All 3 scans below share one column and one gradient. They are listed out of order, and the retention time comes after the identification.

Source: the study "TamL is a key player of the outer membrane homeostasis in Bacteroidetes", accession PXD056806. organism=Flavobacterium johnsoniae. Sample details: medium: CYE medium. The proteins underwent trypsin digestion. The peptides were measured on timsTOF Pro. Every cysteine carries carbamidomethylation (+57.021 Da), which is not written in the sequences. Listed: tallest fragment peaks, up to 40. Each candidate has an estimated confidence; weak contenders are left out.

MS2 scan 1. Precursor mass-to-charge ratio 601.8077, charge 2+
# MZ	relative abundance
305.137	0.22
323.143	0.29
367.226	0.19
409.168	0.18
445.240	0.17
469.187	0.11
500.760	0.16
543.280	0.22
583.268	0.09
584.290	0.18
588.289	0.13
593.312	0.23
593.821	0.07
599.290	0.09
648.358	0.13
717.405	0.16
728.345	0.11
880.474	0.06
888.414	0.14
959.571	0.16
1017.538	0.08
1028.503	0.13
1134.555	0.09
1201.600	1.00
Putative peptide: ANHYLAQMVR [firm, 99%]
Peaks accounted for:
| m/z | ion |
|---|---|
| 323.14 | b3 |
| 305.14 | b3-H2O |
| 500.76 | y8-NH3^2 |
| 717.41 | y6 |
| 1028.50 | b9 |
| 469.19 | b4-NH3 |
| 599.29 | b5 |
| 1017.54 | y8 |
| 880.47 | y7 |
tR = 31.4 min

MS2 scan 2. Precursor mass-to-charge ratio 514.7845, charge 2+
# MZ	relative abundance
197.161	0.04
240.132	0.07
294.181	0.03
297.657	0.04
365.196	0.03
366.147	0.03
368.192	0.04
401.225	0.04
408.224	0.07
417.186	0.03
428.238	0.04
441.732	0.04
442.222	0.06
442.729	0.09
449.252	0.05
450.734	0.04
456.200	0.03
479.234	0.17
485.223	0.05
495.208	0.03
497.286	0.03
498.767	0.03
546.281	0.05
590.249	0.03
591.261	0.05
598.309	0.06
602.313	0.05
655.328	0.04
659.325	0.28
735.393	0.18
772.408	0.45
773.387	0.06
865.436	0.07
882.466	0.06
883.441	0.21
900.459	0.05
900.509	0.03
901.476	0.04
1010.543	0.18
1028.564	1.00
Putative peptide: KQLGGHNFK [firm, 99%]
Peaks accounted for:
| m/z | ion |
|---|---|
| 1028.56 | parent |
| 772.41 | y7 |
| 659.33 | y6 |
| 883.44 | y8-NH3 |
| 735.39 | b7 |
| 865.44 | b8-NH3 |
| 240.13 | b2-NH3 |
| 408.22 | y3 |
| 442.22 | y8-NH3^2 |
| 882.47 | b8 |
| 602.31 | y5 |
| 900.46 | y8 |
| 450.73 | y8^2 |
| 441.73 | b8^2 |
| 368.19 | b7^2 |
| 294.18 | y2 |
| 365.20 | LGGH internal |
| 456.20 | GHNF internal |
tR = 3.3 min

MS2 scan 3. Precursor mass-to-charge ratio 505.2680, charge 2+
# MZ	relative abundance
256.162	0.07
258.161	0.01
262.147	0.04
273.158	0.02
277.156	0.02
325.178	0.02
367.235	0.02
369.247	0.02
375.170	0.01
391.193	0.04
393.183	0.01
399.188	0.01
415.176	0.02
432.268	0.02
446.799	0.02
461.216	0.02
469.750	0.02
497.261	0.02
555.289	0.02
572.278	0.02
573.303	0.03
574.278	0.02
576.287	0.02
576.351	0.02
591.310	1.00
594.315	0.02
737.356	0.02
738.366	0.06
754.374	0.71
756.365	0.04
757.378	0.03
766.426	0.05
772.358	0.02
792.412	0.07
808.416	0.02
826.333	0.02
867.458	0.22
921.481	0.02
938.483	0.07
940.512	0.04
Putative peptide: AALYSLESR [firm, 99%]
Peaks accounted for:
| m/z | ion |
|---|---|
| 591.31 | y5 |
| 754.37 | y6 |
| 867.46 | y7 |
| 256.16 | b3 |
| 938.48 | y8 |
| 391.19 | y3 |
| 262.15 | y2 |
| 573.30 | y5-H2O |
| 277.16 | LY internal |
| 737.36 | y6-NH3 |
| 469.75 | y8^2 |
| 574.28 | y5-NH3 |
| 921.48 | y8-NH3 |
tR = 38.0 min